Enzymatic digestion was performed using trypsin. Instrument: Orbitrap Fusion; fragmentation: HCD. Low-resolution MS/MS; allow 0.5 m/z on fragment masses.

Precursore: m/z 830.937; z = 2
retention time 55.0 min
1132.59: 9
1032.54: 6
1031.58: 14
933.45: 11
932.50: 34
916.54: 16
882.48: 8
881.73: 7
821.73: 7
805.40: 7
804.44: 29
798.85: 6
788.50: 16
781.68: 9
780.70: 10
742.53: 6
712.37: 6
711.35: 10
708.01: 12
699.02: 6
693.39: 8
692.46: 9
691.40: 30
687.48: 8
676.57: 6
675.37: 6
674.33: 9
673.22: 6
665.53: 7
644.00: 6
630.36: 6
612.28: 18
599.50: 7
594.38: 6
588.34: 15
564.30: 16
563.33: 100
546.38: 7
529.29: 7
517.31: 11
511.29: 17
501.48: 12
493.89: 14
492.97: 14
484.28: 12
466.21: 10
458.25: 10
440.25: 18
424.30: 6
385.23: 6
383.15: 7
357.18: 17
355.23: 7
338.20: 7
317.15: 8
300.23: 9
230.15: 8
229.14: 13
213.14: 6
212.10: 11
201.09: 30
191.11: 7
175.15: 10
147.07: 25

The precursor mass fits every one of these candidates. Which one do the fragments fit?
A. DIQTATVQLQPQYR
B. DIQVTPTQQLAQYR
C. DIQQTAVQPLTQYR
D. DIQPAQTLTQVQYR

A. b and y ion matches: 14 for A, 5 for B, 6 for C and 6 for D.

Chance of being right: 99%
Peak assignments: y1 175.15, a2 201.09, b2-NH3 212.10, b2 229.14, y2 338.20, b3 357.18, b4-H2O 440.25, b4 458.25, y3 466.21, b5-H2O 511.29, b5 529.29, y4-NH3 546.38, y4 563.33, y4 13C 564.30, b6-H2O 612.28, b6 630.36, y5-NH3 674.33, y5 691.40, y5 13C 692.46, y12-H2O++ 708.01, b7-H2O 711.35, y6 804.44, y6 13C 805.40, y7 932.50, y7 13C 933.45, y8 1031.58, y8 13C 1032.54, y9 1132.59